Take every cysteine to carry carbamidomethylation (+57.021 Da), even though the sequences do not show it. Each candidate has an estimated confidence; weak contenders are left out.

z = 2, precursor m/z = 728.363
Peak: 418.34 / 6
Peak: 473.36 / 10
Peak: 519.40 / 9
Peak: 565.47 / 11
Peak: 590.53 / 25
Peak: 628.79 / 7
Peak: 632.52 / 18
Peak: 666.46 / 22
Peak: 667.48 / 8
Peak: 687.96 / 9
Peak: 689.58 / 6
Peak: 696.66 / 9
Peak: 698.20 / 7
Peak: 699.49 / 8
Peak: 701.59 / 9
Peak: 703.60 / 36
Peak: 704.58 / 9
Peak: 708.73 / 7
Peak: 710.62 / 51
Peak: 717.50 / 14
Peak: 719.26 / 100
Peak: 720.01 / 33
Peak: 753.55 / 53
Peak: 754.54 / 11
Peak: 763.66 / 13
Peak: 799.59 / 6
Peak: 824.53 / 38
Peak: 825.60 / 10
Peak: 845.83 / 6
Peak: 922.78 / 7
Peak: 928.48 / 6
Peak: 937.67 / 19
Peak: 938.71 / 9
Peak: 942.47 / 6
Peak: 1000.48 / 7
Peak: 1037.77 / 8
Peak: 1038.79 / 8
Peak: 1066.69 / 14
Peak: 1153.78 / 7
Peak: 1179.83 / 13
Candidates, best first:
* YLLELASTM[+15.9949]DQR (0.99)
Theoretical neutral mass: 1454.7075 Da; Order not fixed by the main ion series: Y1-L2, Q11-R12
Fragment ions: y3 +DQR at 418.34; y4 +M[+15.9949] at 565.47; y5 +T at 666.46; y6 +S at 753.55; y7 +A at 824.53; y8 +L at 937.67; y9 +E at 1066.69; y10 +L at 1179.83; y10^2 at 590.53; b4 at 519.40; b5 +L at 632.52; b6 +A at 703.60; b9 +STM[+15.9949] at 1038.79; b10 +D at 1153.78; parent-H2O^2 at 719.26; y5 M+1 at 667.48; b6 M+1 at 704.58; y6 M+1 at 754.54; y7 M+1 at 825.60; y8 M+1 at 938.71

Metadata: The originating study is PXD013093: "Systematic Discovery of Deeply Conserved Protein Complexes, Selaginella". This one is from Selaginella moellendorffii. Experimental condition: run type: fraction series; material: green tissue; extract: native protein extract, size exclusion chromatography; fraction: SEC fraction 33. enzyme=trypsin. Which instrument? Orbitrap Fusion Lumos. Fragment tolerance: 0.5 m/z.